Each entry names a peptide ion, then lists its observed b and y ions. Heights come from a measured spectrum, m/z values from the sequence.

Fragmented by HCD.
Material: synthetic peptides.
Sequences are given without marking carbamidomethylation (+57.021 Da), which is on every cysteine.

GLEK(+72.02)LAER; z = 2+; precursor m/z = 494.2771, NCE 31
171.113	61	b2
175.119	42	y1
304.162	18	y2
344.703	7	y5 2+
375.199	66	y3
409.224	5	y6 2+
488.283	89	y4
500.271	12	b4
613.356	2	b5
684.393	4	b6
688.399	66	y5
813.435	1	b7
817.441	100	y6

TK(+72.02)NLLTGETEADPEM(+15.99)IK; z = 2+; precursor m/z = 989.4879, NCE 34
147.113	16	y1
302.171	66	b2
416.214	85	b3
529.298	42	b4
633.328	100	y5
1235.546	20	y11
1336.594	32	y12
1449.678	22	y13

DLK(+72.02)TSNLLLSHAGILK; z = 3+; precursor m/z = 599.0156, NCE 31
147.113	60	y1
187.144	1	y3 2+
229.118	50	b2
260.197	36	y2
319.703	9	y6 2+
363.219	9	y7 2+
366.182	2	b6 2+
373.281	2	y3
419.761	11	y8 2+
429.234	57	b3
430.302	19	y4
476.303	10	y9 2+
501.340	24	y5
530.282	21	b4
532.845	2	y10 2+
535.808	1	b9 2+
579.324	17	b10 2+
589.866	19	y11 2+
633.382	28	y12 2+
638.398	30	y6
683.906	37	y13 2+
725.430	77	y7
731.357	9	b6
768.425	1	b14 2+
783.964	34	y14 2+
838.515	100	y8
840.506	6	y15 2+
844.441	18	b7
951.599	66	y9
1064.683	9	y10
1178.726	7	y11
1265.758	7	y12
1366.805	2	y13
1535.843	1	b14

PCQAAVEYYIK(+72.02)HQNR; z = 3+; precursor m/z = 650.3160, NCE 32
175.119	100	y1
277.643	19	y4 2+
289.162	14	y2
377.701	11	y5 2+
417.220	37	y3
434.243	20	y6 2+
515.775	5	y7 2+
554.279	88	y4
597.307	26	y8 2+
627.292	1	b6
661.828	10	y9 2+
711.362	17	y10 2+
746.881	7	y11 2+
754.395	59	y5
782.399	34	y12 2+
830.893	6	b13 2+
846.429	30	y13 2+
867.480	91	y6
887.914	1	b14 2+
919.398	5	b8
1030.543	43	y7
1082.461	3	b9
1193.606	28	y8
1322.649	10	y9
1421.717	4	y10
1492.754	4	y11
1563.791	1	y12

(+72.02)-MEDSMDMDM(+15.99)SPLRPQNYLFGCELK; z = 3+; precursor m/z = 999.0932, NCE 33
147.113	62	y1
260.197	100	y2
333.111	6	b2
389.239	28	y3
606.292	33	y5
984.987	7	y16 2+

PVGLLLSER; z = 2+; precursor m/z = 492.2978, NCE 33
175.119	26	y1
197.128	22	b2
254.150	11	b3
367.234	5	b4
391.194	5	y3
504.278	14	y4
617.362	24	y5
730.446	6	y6
787.467	100	y7
886.536	29	y8

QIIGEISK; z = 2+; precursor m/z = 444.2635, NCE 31
147.113	28	y1
234.145	47	y2
242.150	10	b2
323.692	22	y6 2+
347.229	21	y3
355.234	1	b3
380.234	1	y7 2+
476.271	9	y4
533.293	100	y5
541.298	1	b5
646.377	83	y6
741.414	2	b7
759.461	7	y7

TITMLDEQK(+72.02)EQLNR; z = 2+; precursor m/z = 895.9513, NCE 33
175.119	28	y1
215.139	44	b2
289.162	24	y2
316.187	46	b3
402.246	19	y3
447.227	10	b4
530.305	29	y4
560.311	1	b5
659.347	35	y5
675.338	2	b6
859.463	36	y6
987.522	29	y7
1116.564	41	y8
1231.591	100	y9
1344.675	52	y10
1475.716	20	y11
1576.764	34	y12

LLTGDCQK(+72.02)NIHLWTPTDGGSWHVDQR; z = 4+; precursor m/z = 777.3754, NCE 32
175.119	60	y1
227.175	84	b2
303.178	100	y2
327.670	2	y5 2+
328.223	19	b3
418.204	41	y3
452.209	4	y12 3+
489.254	3	b12 3+
517.273	28	y4
521.247	23	y9 2+
551.763	5	b9 2+
578.760	1	y10 2+
629.284	15	y11 2+
631.299	9	y16 3+
654.332	22	y5
660.302	9	b6
677.810	29	y12 2+
707.008	7	y18 3+
728.334	39	y13 2+
773.714	3	y19 3+
816.400	13	y20 3+
821.374	7	y14 2+
927.443	3	y7
935.441	13	b24 3+
946.445	16	y16 2+
975.991	8	b16 2+
984.465	3	y8
1102.520	6	b9
1156.513	13	y10
1160.067	3	y19 2+
1257.561	13	y11
1304.111	2	y21 2+
1354.613	29	y12
1465.747	4	b12
1641.740	1	y14

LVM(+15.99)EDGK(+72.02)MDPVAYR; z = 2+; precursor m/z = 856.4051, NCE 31
175.119	35	y1
213.160	20	b2
338.182	13	y2
360.195	17	b3
409.219	22	y3
489.238	2	b4
508.288	4	y4
526.266	2	y8 2+
604.265	7	b5
605.341	100	y5
612.290	1	y10 2+
661.286	1	b6
720.367	24	y6
851.408	28	y7
861.402	5	b7
992.443	1	b8
1051.524	5	y8
1107.470	1	b9
1108.546	23	y9
1223.573	14	y10
1352.615	14	y11
1374.628	1	b12
1499.651	8	y12
1598.719	1	y13